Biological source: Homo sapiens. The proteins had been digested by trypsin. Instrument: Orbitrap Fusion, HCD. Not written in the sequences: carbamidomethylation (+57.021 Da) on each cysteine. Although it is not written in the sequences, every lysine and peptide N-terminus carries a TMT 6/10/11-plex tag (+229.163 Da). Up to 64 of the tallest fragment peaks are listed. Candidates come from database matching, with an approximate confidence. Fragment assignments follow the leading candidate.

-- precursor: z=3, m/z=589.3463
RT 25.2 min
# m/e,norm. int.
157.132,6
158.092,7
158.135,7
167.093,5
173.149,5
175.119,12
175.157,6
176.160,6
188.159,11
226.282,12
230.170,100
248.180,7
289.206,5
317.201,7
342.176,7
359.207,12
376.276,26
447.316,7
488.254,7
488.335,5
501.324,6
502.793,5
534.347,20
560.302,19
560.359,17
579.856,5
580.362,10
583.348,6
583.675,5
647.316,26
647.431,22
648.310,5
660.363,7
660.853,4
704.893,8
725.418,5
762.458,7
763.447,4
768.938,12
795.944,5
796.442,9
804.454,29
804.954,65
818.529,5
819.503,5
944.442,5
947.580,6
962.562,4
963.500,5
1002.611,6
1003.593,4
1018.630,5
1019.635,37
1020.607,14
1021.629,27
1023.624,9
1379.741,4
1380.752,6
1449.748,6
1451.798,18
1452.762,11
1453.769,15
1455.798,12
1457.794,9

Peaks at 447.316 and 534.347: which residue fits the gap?
Here the gap is 87.031, a match for serine (S) with its residue mass of 87.032.

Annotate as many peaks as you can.
ion	m/z
tag ion	230.170
a1+	289.206
b1+	317.201
y1+	376.276
y2+	447.316
b6++	502.793
y3+	534.347
b7++	560.302
y6++	560.359
prec-H2O+++	583.348
prec-NH3+++	583.675
b5+	647.316
y4+	647.431
b9++	660.363
y10++	725.418
y5+	762.458

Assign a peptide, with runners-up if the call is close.
SGGTDKDISAK
Assignment confidence: 99%
Alternatives: none found

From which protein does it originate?
Dystonin (DST, Q03001), residues 6116 to 6126.

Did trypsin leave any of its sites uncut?
n = 1; after K6.

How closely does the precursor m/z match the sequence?
Calc. m/z 589.3469, error -1.1 ppm.